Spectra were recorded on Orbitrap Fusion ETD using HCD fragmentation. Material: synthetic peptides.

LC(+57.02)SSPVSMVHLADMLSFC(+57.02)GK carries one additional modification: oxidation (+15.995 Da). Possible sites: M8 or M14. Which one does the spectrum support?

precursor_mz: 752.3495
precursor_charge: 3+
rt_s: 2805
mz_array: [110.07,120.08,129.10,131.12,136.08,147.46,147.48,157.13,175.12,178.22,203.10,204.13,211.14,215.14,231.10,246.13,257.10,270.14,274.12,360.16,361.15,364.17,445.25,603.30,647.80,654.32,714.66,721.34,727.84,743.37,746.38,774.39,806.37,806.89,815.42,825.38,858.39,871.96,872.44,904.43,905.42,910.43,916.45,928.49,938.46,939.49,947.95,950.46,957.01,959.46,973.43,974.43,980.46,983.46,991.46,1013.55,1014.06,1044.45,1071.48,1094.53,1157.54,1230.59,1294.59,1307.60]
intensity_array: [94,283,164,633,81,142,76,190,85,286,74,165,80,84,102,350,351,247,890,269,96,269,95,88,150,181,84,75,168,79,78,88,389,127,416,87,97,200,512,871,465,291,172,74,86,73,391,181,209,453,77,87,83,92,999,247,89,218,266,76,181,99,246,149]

The evidence from y9 at 1044.45, y10 at 1157.54 and y11 at 1294.59 fits M14 and not M8. LC(+57.02)SSPVSMVHLADM(+15.99)LSFC(+57.02)GK, modified at M14.

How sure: 99%
Peak annotations: 110.07 immonium H, 120.08 immonium F, 129.10 y1-H2O, 204.13 y2, 246.13 a2, 274.12 b2, 361.15 b3, 364.17 y3, 647.80 y11²⁺, 714.66 y19³⁺, 806.37 y14²⁺, 858.39 y7, 872.44 y16-CH4SO²⁺, 904.43 y16²⁺, 947.95 y17²⁺, 959.46 y18-CH4SO²⁺, 980.46 y9-CH4SO, 991.46 y18²⁺, 1044.45 y9, 1071.48 y19²⁺, 1157.54 y10, 1230.59 y11-CH4SO, 1294.59 y11